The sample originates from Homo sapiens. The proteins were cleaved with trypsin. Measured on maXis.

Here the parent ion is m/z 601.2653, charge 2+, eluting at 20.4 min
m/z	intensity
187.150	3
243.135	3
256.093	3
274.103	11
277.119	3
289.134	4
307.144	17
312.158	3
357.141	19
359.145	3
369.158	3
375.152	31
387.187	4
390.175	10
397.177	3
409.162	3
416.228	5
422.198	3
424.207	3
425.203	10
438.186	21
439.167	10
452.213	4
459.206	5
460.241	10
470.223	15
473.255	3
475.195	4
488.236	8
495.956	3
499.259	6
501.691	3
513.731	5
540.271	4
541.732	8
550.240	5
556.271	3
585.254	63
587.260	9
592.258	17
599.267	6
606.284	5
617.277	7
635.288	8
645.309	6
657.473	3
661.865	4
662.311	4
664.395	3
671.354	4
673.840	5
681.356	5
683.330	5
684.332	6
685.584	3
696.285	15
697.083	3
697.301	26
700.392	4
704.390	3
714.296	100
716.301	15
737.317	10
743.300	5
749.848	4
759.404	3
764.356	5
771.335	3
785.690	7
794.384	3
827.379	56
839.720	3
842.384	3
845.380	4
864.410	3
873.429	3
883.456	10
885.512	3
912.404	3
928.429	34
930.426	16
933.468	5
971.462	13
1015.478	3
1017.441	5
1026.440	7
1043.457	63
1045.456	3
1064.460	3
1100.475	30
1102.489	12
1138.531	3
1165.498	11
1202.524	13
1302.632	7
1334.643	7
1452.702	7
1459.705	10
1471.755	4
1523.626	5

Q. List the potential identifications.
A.
1. TGDTIEFMC(+57.02)K (almost certain)

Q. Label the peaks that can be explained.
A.
ion	m/z
y5	714.296
y4	585.254
y8	1043.457
y6	827.379
y7	928.429
b4	375.152
y9	1100.475
y3	438.186
b4-H2O	357.141
p-H2O²⁺	592.258
y2	307.144
b5-H2O	470.223
y5-H2O	696.285
b3	274.103
a5	460.241
y9-H2O²⁺	541.732
b5	488.236
b6	617.277
b6-H2O	599.267
internal DTIE	459.206
internal GDTI	387.187
y2-H2O	289.134
internal IE	243.135
b3-H2O	256.093
internal EF	277.119

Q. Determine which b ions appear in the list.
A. b3, b4, b5 and b6.